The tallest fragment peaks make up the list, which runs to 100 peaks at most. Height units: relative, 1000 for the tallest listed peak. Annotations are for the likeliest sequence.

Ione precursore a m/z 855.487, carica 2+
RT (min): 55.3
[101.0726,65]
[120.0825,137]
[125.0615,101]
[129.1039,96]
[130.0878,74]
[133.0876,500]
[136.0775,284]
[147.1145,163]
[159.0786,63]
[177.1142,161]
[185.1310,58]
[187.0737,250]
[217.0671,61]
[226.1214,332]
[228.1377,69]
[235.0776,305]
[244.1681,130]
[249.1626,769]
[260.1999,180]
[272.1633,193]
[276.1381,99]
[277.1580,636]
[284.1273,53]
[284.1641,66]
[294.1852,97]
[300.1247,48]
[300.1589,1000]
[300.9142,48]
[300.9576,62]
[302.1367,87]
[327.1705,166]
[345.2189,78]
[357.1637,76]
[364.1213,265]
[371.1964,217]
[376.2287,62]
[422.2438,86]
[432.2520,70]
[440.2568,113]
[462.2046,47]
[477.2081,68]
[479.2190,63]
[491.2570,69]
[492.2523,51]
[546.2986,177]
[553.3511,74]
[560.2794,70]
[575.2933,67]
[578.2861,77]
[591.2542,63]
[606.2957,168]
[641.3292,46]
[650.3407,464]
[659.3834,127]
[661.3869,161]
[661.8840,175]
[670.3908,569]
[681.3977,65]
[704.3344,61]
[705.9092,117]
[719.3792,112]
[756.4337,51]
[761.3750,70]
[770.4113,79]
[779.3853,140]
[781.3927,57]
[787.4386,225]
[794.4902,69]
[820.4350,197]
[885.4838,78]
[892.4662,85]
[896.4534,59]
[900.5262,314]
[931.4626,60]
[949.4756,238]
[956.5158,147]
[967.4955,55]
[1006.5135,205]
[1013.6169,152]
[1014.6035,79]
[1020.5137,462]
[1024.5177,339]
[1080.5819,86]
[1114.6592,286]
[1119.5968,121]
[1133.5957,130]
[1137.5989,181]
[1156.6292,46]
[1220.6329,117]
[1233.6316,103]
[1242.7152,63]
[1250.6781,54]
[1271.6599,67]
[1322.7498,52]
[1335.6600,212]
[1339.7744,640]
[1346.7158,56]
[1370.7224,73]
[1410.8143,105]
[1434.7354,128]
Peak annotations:
147.1145 → y1
260.1999 → y2
432.2520 → y4
546.2986 → y5
659.3834 → y6
787.4386 → y7
900.5262 → y8
1013.6169 → y9
1114.6592 → y10
1242.7152 → y11
1339.7744 → y12
670.3908 → y12^2
1410.8143 → y13
705.9092 → y13^2
187.0737 → b2
300.1589 → b3
371.1964 → b4
129.1039 → y1-H2O
130.0878 → y1-NH3
770.4113 → y7-NH3
1322.7498 → y12-NH3
661.3869 → y12-H2O^2
661.8840 → y12-NH3^2
159.0786 → a2
272.1633 → a3
327.1705 → PQT internal
440.2568 → PQTL internal
681.3977 → PQTLIQ internal
101.0726 → Imm-Q
Proposed peptide: DAIAPQTLIQINGDIK
Probability: 0.99
Calculated monoisotopic mass: 1708.9359 Da | Intensity explained: 37% | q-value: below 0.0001 | Precursor neutral mass: 1708.959 Da | Order taken from the database: D1-A2, G13-D14
Probably mixed in: M(ox)SELNLNIEPMQFK, charge 2, m/z 855.43; its peaks: b2 235.0776, y2 294.1852, b3 364.1213, y3 422.2438, b4 477.2081, b5 591.2542, y5 650.3407, b6 704.3344, y6 779.3853, y7 892.4662, b8 931.4626, y8 1006.5135, y9 1119.5968

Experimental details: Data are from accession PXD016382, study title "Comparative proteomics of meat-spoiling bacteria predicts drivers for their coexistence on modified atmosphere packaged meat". Sample conditions: material: bacterial cells; medium: meat simulation medium; time: exponential growth phase. The proteins underwent trypsin digestion. Instrument and fragmentation method: Q Exactive HF-X, HCD.